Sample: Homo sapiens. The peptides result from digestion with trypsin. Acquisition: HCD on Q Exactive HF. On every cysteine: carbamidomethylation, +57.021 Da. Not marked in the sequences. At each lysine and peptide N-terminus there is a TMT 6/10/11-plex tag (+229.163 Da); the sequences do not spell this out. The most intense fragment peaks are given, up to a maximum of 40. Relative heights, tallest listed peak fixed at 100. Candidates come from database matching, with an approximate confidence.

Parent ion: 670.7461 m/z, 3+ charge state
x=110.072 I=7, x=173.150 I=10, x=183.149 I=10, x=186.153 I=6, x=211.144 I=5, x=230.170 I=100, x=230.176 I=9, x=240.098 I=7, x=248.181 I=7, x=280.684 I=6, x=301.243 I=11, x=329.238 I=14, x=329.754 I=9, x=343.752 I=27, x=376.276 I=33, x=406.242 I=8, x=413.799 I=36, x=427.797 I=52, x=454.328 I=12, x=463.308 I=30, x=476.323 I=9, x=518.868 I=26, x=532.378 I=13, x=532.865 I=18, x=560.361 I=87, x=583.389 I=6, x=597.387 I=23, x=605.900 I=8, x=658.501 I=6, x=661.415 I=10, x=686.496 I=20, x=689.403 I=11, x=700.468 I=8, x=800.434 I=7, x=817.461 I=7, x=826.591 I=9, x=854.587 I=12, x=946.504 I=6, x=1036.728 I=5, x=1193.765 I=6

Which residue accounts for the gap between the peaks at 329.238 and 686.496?
The residue mass of lysine (K) with a TMT 6/10/11-plex tag is 357.258, which matches the gap of 357.258.

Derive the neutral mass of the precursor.
2009.216 Da = 3 × (m/z − 1.00728).

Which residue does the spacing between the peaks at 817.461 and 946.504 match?
Here the gap is 129.043, a match for glutamate (E) with its residue mass of 129.043.

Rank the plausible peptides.
VKPAPIEQEPSK (99%)

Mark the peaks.
376.28	y1
463.31	y2
560.36	y3
280.68	y3++
689.40	y4
817.46	y5
946.50	y6
329.24	b1
686.50	b2
343.75	b2++
854.59	b4
427.80	b4++
476.32	b5++
532.87	b6++
1193.77	b7
597.39	b7++
661.42	b8++
800.43	y5-NH3
301.24	a1
658.50	a2
826.59	a4
183.15	internal-PI-CO
211.14	internal-PI
230.17	tag ion

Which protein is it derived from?
Serine--tRNA ligase, cytoplasmic (SARS1, P49591), residues 471 to 482.